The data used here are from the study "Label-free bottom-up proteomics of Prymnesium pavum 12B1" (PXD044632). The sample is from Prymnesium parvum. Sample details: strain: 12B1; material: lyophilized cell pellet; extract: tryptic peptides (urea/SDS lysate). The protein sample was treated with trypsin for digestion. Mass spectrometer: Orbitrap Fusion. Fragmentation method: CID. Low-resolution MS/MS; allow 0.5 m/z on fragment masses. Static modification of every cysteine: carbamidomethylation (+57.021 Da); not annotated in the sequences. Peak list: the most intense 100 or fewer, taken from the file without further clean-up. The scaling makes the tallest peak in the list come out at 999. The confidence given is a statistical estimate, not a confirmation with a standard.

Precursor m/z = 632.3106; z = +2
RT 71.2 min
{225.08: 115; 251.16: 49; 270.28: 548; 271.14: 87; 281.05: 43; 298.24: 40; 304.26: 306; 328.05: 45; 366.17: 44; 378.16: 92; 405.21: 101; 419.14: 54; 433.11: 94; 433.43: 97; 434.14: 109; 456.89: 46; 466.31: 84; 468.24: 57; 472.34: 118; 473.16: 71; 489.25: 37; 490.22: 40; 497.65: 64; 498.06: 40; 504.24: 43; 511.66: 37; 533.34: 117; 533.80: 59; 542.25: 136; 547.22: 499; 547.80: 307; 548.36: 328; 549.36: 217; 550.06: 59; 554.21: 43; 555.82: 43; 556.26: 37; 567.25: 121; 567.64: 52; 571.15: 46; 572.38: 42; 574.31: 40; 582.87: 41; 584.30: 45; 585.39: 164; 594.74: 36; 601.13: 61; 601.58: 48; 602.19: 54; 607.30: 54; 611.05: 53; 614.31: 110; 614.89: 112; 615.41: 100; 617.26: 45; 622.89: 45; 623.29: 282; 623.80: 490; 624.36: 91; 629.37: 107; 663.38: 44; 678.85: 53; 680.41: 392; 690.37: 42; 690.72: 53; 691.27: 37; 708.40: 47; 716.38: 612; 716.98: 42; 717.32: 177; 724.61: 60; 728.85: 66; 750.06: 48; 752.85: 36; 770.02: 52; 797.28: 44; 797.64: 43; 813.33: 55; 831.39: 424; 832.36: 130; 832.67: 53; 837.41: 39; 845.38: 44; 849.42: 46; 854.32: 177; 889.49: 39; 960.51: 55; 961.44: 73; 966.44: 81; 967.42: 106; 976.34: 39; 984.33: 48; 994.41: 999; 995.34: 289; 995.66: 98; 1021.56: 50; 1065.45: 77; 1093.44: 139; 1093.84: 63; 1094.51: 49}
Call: GIVYDSPLDER
Estimated probability: 0.99
Mods: none; Elemental formula: C55H86N14O20; Monoisotopic mass: 1262.6143 Da; Mass error: -6.0 ppm; Intensity explained: 43%; Protein: Cytochrome P450 (AB1Y20_010366, A0AB34IS10); Location: 501-511; Stretches of unproven order: G1-I2, P7-L8, E10-R11
Fragment assignments:
* 304.26 = y2
* 419.14 = y3
* 629.37 = y5
* 716.38 = y6
* 831.39 = y7
* 994.41 = y8
* 1093.44 = y9
* 547.22 = y9²⁺
* 270.28 = b3
* 433.43 = b4
* 845.38 = b8
* 960.51 = b9
* 813.33 = y7-H2O
* 617.26 = b6-H2O
* 405.21 = a4
* 623.80 = prec-H2O²⁺
* 832.36 = y7 isotope
* 995.34 = y8 isotope